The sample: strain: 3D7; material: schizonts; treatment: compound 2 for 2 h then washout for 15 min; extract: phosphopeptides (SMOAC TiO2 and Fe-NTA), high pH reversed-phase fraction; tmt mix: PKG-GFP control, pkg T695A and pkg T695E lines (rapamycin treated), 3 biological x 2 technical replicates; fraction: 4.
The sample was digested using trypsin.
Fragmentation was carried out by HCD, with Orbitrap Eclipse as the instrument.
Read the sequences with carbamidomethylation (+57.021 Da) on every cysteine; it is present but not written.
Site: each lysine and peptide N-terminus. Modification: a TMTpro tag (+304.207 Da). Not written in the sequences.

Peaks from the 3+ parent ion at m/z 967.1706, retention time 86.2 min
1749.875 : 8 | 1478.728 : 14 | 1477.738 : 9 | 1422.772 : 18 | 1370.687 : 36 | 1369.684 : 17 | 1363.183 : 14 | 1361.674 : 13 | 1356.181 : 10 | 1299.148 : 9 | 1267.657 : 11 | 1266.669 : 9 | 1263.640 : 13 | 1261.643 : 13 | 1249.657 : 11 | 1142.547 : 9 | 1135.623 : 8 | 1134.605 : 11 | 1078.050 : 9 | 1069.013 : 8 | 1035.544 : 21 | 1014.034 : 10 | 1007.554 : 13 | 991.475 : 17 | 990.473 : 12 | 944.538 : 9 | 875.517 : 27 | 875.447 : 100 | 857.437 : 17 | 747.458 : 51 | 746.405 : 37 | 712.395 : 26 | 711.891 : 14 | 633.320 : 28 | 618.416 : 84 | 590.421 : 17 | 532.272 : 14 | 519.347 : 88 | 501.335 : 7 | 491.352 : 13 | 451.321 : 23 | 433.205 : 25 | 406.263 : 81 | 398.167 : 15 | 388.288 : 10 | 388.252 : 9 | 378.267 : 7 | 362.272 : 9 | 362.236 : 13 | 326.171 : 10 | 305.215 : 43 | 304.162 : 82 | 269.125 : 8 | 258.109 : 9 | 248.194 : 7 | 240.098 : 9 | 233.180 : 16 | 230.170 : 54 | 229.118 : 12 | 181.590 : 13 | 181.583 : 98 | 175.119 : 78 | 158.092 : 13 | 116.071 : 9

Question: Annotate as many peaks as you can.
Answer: y1-NH3 = 158.092, y1 = 175.119, int(VE) = 229.118, int(EQ-H2O) = 240.098, int(EQ) = 258.109, y2 = 304.162, intact tag = 305.215, a1 = 378.267, b1 = 406.263, y3 = 433.205, a2 = 491.352, b2-H2O = 501.335, b2 = 519.347, y4 = 532.272, a3 = 590.421, b3 = 618.416, y5 = 633.320, y9^2 = 711.891, y6 = 746.405, b4 = 747.458, y7-H2O = 857.437, y7 = 875.447, b5 = 875.517, y8 = 990.473, a6 = 1007.554, b6 = 1035.544, b7 = 1134.605, y9 = 1422.772, b10 = 1477.738

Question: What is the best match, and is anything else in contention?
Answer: TLVEQCVNNDKDELTVEER (almost certain)

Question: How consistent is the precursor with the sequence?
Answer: Compared with the calculated m/z (967.1703), the error amounts to +0.3 ppm.

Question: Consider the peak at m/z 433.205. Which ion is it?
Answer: Ion y3 is the peak at m/z 433.205: the last 3 residues (EER), charge 1+.

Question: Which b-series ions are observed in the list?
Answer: b1, b2, b3, b4, b5, b6, b7 and b10.